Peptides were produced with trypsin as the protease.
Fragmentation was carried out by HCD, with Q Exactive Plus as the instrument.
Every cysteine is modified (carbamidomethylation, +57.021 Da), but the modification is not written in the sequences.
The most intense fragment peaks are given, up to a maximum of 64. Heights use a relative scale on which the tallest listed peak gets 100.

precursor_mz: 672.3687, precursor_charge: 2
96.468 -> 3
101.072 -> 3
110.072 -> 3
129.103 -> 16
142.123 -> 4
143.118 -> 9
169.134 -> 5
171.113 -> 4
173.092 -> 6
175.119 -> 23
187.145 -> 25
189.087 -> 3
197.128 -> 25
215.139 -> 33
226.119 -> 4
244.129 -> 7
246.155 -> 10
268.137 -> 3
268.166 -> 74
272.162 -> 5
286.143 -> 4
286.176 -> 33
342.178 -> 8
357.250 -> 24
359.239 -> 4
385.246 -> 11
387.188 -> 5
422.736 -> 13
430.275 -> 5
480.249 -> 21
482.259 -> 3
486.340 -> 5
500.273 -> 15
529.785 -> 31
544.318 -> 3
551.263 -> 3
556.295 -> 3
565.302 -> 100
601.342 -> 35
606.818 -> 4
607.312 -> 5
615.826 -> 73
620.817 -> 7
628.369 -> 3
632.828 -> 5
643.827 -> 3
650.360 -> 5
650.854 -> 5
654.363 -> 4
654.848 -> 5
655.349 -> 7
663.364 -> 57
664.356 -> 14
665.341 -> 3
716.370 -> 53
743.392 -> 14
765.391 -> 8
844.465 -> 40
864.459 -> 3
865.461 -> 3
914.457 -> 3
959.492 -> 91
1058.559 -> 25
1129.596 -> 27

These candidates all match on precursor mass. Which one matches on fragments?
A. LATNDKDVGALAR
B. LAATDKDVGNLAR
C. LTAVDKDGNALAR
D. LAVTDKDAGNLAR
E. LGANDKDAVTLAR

C

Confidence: 99%
Peak labels: {"565.302": "y11++", "959.492": "y9+", "268.166": "b3-H2O+", "615.826": "y12++", "663.364": "precursor-H2O++", "716.370": "y7+", "844.465": "y8+", "601.342": "y6+", "215.139": "b2+", "286.176": "b3+", "529.785": "y10++", "1129.596": "y11+", "1058.559": "y10+", "197.128": "b2-H2O+", "187.145": "a2+", "357.250": "a4+", "175.119": "y1+", "480.249": "y9++", "500.273": "b5+", "743.392": "b7+", "422.736": "y8++", "385.246": "b4+", "246.155": "y2+", "143.118": "AV-CO internal", "244.129": "DK internal", "173.092": "TA internal", "387.188": "TAVD internal", "272.162": "TAV internal", "607.312": "y12-NH3++", "430.275": "y4+", "606.818": "y12-H2O++", "171.113": "AV internal", "359.239": "y3+", "482.259": "b5-H2O+", "628.369": "b6+", "556.295": "y11-H2O++", "544.318": "y5+", "914.457": "b9+"}